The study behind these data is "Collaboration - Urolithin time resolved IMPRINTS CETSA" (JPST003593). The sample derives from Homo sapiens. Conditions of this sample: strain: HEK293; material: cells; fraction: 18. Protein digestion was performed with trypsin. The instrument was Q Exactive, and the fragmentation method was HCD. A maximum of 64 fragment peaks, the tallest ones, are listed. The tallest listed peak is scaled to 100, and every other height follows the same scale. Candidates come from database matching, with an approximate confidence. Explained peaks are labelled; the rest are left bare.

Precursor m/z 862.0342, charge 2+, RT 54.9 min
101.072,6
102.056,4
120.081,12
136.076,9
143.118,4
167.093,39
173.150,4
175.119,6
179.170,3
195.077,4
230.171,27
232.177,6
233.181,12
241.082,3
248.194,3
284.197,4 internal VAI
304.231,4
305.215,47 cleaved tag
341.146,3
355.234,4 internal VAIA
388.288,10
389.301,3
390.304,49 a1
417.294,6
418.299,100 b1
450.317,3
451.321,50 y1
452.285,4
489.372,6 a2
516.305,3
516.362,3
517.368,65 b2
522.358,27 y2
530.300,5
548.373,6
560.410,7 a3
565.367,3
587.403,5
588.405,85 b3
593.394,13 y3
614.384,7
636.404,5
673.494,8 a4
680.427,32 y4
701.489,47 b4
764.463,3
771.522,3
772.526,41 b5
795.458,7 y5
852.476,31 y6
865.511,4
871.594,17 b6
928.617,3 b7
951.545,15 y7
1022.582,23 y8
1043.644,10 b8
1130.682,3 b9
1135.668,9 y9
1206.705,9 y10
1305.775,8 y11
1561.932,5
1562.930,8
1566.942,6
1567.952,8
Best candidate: (tmtpro)-IVAIAVGDSAAK(tmtpro), almost certain
Modifications: a TMTpro tag on the N-terminus and a TMTpro tag on K12
Theoretical neutral mass: 1722.0537 Da
Explained intensity: 74%
Source protein: Cell surface hyaluronidase CEMIP2 (CEMIP2, Q9UHN6)
Precursor neutral mass: 1722.054 Da
Stretches of unproven order: none